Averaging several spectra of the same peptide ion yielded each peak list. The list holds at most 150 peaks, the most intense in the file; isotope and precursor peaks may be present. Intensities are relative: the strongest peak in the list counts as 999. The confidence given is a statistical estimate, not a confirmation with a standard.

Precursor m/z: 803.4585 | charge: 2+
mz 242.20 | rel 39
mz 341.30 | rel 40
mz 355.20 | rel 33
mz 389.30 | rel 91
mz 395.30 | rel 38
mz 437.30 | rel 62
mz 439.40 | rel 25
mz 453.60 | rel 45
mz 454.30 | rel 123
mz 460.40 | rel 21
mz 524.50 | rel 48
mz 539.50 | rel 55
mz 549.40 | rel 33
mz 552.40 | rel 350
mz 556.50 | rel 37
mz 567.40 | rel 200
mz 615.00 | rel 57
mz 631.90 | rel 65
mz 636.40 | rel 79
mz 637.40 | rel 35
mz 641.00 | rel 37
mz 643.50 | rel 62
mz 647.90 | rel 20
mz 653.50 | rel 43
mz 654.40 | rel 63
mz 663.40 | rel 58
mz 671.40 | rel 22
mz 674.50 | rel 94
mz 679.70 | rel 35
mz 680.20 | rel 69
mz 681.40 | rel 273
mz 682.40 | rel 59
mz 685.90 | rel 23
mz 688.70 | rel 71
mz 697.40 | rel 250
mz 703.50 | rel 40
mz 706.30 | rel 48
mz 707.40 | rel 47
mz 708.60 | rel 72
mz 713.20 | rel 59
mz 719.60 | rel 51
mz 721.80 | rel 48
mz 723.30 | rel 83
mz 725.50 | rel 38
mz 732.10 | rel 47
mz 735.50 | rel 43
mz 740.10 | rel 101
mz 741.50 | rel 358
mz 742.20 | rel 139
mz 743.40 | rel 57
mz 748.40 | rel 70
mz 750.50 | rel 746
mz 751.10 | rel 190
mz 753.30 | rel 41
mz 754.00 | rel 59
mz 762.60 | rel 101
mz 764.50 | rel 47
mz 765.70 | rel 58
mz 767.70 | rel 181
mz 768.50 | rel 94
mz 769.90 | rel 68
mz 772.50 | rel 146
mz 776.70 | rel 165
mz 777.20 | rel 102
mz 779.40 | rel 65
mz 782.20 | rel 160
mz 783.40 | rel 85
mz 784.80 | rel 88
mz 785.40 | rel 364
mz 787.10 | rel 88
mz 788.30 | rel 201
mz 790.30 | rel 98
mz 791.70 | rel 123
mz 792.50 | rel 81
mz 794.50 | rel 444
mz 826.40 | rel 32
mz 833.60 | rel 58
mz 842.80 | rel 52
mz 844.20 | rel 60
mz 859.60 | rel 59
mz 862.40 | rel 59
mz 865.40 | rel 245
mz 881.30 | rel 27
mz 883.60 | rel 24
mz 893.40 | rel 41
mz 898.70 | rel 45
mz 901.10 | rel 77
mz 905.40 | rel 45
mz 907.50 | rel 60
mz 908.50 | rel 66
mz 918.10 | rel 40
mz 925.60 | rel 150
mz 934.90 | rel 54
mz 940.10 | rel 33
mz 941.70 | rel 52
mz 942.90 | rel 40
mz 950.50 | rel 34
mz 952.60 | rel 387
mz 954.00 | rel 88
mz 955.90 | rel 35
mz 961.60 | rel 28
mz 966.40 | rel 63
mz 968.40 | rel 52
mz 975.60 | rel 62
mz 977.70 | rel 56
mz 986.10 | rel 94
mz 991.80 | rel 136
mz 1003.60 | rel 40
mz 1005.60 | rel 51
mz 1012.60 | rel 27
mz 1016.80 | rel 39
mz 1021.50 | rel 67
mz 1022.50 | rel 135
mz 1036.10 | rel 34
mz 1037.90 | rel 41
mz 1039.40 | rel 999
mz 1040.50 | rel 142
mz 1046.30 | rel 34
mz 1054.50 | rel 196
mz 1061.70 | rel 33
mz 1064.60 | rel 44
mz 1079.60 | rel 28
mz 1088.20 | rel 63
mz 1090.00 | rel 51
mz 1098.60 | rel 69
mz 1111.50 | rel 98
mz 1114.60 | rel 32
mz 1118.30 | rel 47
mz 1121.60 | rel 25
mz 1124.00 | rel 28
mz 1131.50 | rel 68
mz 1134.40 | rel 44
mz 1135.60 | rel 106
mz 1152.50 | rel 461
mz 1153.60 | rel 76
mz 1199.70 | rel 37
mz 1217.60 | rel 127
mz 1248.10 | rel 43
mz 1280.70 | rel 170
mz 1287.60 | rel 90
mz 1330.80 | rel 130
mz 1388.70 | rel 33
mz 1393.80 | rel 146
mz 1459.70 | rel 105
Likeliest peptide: IVLQISSALEYLEK, 0.99
Mods: none; Bond coverage: 11 of 13; Protein match: Serine/threonine-protein kinase csk1 (csk1, P36615); Location: 109-122; Order taken from the database: I1-V2, A8-L9
Annotated peaks:
y3 389.30
y4 552.40
y5 681.40
y7 865.40
y8 952.60
y9 1039.40
y10 1152.50
y11 1280.70
y12 1393.80
y12(2+) 697.40
b4 454.30
b5 567.40
b6 654.40
b7 741.50
b9 925.60
b10 1054.50
b11 1217.60
b12 1330.80
b13 1459.70
y5-H2O 663.40
y9-H2O 1021.50
y9-NH3 1022.50
y10-NH3 1135.60
b4-NH3 437.30
b5-H2O 549.40
b6-H2O 636.40
b9-H2O 907.50
b11-H2O 1199.70
a5 539.50
y5+i 682.40
y9+i 1040.50
y10+i 1153.60

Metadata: Material from Schizosaccharomyces pombe was analysed. Fragmentation | CID. The fragment scans are low resolution (about ±0.5 m/z).